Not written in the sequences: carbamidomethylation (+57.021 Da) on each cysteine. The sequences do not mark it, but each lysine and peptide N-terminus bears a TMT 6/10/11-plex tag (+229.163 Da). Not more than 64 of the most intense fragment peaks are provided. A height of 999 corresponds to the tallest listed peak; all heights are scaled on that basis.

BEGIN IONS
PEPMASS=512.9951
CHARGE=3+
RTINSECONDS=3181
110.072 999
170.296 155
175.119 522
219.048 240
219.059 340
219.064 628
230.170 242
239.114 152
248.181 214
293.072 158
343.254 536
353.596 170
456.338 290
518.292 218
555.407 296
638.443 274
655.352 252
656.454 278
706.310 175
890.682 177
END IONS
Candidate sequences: {"ILVTLLHTLER": "99%"}
Calculated monoisotopic mass: 1535.9602 Da
Explained intensity: 64%
Measured neutral mass: 1535.963 Da
Stretches of unproven order: T8-E10
Fragment matches:
175.119  y1
518.292  y4
655.352  y5
343.254  b1
456.338  b2
555.407  b3
656.454  b4
638.443  b4-H2O
239.114  int HT
110.072  imm. H
230.170  cleaved tag

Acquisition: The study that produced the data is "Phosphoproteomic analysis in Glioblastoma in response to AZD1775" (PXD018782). The sample was taken from Homo sapiens. The protease here was trypsin. Ion dissociation was performed by HCD.